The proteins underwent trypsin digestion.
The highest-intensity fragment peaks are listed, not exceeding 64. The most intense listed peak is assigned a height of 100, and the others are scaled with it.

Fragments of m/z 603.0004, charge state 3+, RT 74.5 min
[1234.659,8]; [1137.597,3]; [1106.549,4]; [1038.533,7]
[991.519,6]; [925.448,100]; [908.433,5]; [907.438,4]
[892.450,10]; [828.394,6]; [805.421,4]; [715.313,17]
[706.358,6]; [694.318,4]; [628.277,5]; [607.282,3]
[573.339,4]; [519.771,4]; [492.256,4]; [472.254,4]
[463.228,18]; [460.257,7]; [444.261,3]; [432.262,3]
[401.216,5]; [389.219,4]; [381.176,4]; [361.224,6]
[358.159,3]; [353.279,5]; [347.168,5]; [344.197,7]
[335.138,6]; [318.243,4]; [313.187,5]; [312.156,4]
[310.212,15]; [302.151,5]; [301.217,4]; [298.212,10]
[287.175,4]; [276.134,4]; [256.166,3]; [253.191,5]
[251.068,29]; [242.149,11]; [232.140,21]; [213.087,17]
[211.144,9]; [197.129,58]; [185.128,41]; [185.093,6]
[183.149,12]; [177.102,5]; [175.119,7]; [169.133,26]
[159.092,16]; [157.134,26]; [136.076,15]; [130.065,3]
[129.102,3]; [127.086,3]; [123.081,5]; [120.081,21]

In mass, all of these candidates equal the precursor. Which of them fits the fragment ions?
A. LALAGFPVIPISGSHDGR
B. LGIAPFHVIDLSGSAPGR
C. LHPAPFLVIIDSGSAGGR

LALAGFPVIPISGSHDGR, labeled A. Matches among the b and y ions: 16 for A, 2 for B and 2 for C.

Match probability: 99%
Ions assigned: 120.081 imm. F; 157.134 a2; 169.133 int(PV-CO); 175.119 y1; 183.149 int(IP-CO); 185.128 b2; 197.129 int(PV); 211.144 int(IP); 232.140 y2; 242.149 int(LAG); 256.166 int(ALA); 276.134 int(AGF); 298.212 b3; 302.151 int(GFP); 310.212 int(PVI); 313.187 int(ALAG); 344.197 int(FPV); 347.168 y3; 358.159 y7++; 389.219 int(LAGF); 401.216 int(GFPV); 463.228 y9++; 519.771 y10++; 573.339 b6; 628.277 y6; 715.313 y7; 828.394 y8; 907.438 y9-H2O; 925.448 y9; 1038.533 y10; 1137.597 y11; 1234.659 y12